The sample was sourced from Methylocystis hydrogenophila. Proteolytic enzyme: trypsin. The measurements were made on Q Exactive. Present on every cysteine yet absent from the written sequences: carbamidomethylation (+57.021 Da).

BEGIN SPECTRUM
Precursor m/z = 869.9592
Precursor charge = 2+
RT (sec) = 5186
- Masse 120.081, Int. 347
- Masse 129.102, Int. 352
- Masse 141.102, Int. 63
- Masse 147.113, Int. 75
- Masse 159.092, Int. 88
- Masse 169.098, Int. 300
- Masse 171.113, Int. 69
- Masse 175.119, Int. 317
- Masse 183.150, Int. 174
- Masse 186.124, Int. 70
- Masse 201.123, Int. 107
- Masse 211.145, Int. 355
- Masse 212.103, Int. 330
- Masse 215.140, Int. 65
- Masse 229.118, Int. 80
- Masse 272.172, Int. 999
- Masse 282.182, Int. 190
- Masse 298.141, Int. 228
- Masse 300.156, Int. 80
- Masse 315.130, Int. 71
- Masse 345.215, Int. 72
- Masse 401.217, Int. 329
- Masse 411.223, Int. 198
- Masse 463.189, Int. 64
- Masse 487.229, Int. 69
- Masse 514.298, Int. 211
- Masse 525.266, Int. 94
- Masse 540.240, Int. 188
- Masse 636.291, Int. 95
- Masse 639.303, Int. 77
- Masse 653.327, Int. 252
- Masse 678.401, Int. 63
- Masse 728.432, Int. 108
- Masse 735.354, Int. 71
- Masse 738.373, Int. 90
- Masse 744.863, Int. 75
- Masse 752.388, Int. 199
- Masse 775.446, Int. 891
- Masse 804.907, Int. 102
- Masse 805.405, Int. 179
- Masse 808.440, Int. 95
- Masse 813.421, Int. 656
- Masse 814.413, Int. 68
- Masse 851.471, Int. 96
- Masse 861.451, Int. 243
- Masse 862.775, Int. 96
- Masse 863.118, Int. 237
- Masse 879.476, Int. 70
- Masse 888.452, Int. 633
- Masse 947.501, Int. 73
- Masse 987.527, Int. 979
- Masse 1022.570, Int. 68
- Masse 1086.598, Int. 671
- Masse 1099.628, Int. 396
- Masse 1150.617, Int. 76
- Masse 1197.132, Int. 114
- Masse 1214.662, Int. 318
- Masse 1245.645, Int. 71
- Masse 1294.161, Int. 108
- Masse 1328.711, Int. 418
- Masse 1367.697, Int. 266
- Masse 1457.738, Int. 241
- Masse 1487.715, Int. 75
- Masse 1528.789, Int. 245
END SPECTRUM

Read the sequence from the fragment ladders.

Charge 2+ and m/z 869.9592 put the neutral mass of the precursor at 1737.904 Da.

Take water plus a proton (19.018) as the start and read the y series from the C-terminus:
y1 175.119: +156.101 = R
y2 272.172: +97.053 = P
y3 401.217: +129.045 = E
y4 514.298: +113.081 = L/I
y6 728.432: +214.134 = a gap that may be L/I + T (this step gives no order)
y7 888.452: +160.020 = C(+57.02)
y8 987.527: +99.075 = V
y9 1086.598: +99.071 = V
y10 1214.662: +128.064 = Q
y11 1328.711: +114.049 = N
y12 1457.738: +129.027 = E
y13 1528.789: +71.051 = A
From the last y ion up to MH+: 210.12 = a gap that may be L/I + P (this step gives no order)

The b ions, taken from the N-terminus, build up from a proton (1.007):
b2 211.145: +210.138 = a gap that may be L/I + P (this step gives no order)
b3 282.182: +71.037 = A
b4 411.223: +129.041 = E
b5 525.266: +114.043 = N
b6 653.327: +128.061 = Q
b7 752.388: +99.061 = V
b8 851.471: +99.083 = V

That gives [gap 210.138]AENQVVC[gap 214.134]LEPR; these steps do not settle the rest. Any L could be I.

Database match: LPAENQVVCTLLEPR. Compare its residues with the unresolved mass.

- LP: calculated 210.137, observed 210.138
- TL: calculated 214.132, observed 214.134
Its calculated mass is 1737.908 Da, and the precursor gives 1737.904.

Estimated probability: 99%
Peaks accounted for: 141.102 is PA-CO internal, 169.098 is PA internal, 175.119 is y1, 183.150 is a2, 211.145 is b2, 215.140 is TL internal, 272.172 is y2, 282.182 is b3, 298.141 is PAE internal, 315.130 is AEN internal, 401.217 is y3, 411.223 is b4, 514.298 is y4, 525.266 is b5, 540.240 is PAENQ internal, 636.291 is b6-NH3, 653.327 is b6, 728.432 is y6, 752.388 is b7, 804.907 is y14-NH3++, 805.405 is y14-NH3++ 13C, 813.421 is y14++, 851.471 is b8, 861.451 is p-NH3++, 888.452 is y7, 987.527 is y8, 1086.598 is y9, 1214.662 is y10, 1328.711 is y11, 1457.738 is y12, 1528.789 is y13